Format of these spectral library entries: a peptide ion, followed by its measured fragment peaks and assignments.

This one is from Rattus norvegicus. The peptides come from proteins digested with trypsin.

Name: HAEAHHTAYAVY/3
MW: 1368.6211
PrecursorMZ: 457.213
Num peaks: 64
102.055 4 imm E
110.071 94 imm H
119.049 13
120.081 9
123.044 15
129.102 14
130.086 9
136.075 100 imm Y
136.086 3
138.066 4
143.118 4
147.044 10
147.112 9
165.054 58
166.060 6
173.091 2 internal-TA
175.119 6
181.108 11 a_2
182.081 54 y_1
183.112 3
201.123 3
207.112 18 internal-AY-CO
209.103 22 b_2
220.107 3
235.107 5 internal-AY
237.134 7
239.113 4 internal-HT
246.155 4
278.152 2
310.151 3 a_3
320.134 5 b_3-H2O
328.155 5
338.145 4 b_3
342.153 13 b_6²⁺
347.192 2
369.674 6
370.663 15
383.671 28 b_7-H2O²⁺
392.676 24 b_7²⁺
405.193 10
406.181 10
407.207 3
409.182 6 b_4
414.197 3
419.190 29 b_8-H2O²⁺
428.195 30 b_8²⁺
476.245 3
486.724 7
495.729 11
500.722 4 b_9-H2O²⁺
509.727 12 b_9²⁺
518.245 9 a_5
544.251 2
545.247 3 b_10²⁺
546.240 16 b_5
557.302 3
577.293 4
647.287 3
655.303 3 a_6
676.349 3
678.339 7
683.298 2 b_6
881.389 2
952.426 2
Estimated confidence: 0.99

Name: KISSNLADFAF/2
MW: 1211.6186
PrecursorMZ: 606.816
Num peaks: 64
101.071 2
102.055 2
103.054 6
110.071 10
120.081 100 imm F
122.071 2
129.102 15
130.086 7
136.075 6
147.112 10
155.081 3
158.092 1
166.086 28 y_1
166.122 1
169.133 2
171.076 1
173.128 2 internal-IS-CO
175.118 4
187.071 2 internal-AD
191.117 4
194.117 2
197.128 2
201.123 2 internal-IS
219.112 2 y_2-H2O
221.128 1
226.118 3
227.102 1
228.134 2 internal-NL
233.164 1
234.123 2
235.107 4 internal-DF-CO
235.155 3
237.123 6 y_2
244.165 3
263.102 2 internal-DF
263.149 2
289.113 2 internal-SSN
294.181 5
300.155 1 internal-LAD
302.149 4
307.139 10
311.170 2
334.138 2 internal-ADF
335.134 8
341.217 4
402.197 2 internal-ISSN
408.223 2
473.236 1
513.265 2 b_5-NH3
520.032 2
530.291 3 b_5
564.312 4
588.260 1
604.344 2
626.348 1 b_6-NH3
643.375 3 b_6
662.323 8
705.353 2
714.413 2 b_7
776.429 2
804.421 2
829.439 12 b_8
918.463 3
976.505 2 b_9
Estimated confidence: 0.99